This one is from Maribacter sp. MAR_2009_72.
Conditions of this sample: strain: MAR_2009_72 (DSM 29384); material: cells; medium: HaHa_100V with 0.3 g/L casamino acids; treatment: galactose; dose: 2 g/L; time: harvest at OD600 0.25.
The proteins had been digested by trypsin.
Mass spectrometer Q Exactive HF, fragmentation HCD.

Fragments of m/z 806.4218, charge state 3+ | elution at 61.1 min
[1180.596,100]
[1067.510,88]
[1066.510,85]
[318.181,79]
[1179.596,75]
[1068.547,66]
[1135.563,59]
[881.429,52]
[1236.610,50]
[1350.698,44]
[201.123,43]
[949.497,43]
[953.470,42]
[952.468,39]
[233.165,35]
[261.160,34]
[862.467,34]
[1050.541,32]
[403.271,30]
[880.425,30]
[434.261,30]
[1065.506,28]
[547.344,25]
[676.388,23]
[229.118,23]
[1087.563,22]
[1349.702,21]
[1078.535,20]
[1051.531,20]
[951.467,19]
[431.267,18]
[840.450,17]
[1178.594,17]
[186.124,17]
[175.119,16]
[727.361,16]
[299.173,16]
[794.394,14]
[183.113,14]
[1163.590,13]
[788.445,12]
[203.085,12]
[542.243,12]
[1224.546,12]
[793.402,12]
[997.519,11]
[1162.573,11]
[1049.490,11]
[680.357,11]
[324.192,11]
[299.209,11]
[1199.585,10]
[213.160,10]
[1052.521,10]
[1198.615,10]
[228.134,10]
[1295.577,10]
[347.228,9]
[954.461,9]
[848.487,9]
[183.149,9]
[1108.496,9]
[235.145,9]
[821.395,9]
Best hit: EVLGKPIESDITGESWELSTVK (prob. 99%)
Modified residues: none; Molecular formula: C107H173N25O38; Theoretical neutral mass: 2416.2373 Da; Mass error: +2.6 ppm; Cleavages seen: 11 of 21; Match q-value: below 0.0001; Neutral mass: 2416.244 Da
Annotated peaks: 201.123 a2; 229.118 b2; 299.209 int(LGK); 324.192 b3-H2O; 347.228 y3; 434.261 y4; 542.243 int(PIESD); 547.344 y5; 676.388 y6; 848.487 b8-H2O; 862.467 y7; 949.497 y8; 1050.541 b10-H2O; 1051.531 b10-NH3; 1068.547 b10; 1078.535 y9; 1135.563 y10; 1236.610 y11; 1349.702 y12